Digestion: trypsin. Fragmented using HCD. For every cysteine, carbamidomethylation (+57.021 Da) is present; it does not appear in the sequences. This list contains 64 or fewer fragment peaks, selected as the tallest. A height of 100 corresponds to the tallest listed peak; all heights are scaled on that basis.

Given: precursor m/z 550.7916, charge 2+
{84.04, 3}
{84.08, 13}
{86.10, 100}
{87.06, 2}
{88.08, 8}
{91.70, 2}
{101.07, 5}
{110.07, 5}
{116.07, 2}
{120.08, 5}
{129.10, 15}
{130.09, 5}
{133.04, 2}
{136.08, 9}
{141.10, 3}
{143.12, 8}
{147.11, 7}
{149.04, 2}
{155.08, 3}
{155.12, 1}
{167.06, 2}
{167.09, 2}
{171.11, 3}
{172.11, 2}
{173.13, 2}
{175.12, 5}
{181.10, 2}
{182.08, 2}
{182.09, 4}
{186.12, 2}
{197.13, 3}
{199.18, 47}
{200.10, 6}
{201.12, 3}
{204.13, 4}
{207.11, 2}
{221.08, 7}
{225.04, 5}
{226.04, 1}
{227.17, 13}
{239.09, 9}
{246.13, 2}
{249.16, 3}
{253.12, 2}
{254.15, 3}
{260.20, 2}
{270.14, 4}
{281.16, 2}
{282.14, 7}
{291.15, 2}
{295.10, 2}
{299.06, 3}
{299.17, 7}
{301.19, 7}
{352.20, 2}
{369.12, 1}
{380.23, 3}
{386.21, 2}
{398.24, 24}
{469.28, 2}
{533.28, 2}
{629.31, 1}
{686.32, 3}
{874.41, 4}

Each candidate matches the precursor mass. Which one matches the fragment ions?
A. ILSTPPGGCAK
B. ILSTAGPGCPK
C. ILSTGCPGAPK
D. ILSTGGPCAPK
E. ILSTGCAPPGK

Option E, ILSTGCAPPGK.

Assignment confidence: 99%
Peak assignments:
86.10 immonium L/I
199.18 a2
398.24 y4
129.10 y1-H2O
84.08 immonium K-NH3
227.17 b2
301.19 y3
147.11 y1
130.09 y1-NH3
874.41 y9
204.13 y2
155.08 int. PG
686.32 y7
380.23 y4-H2O
201.12 int. LS
186.12 y2-H2O
469.28 y5
173.13 int. LS-CO
133.04 immonium C(cam)
629.31 y6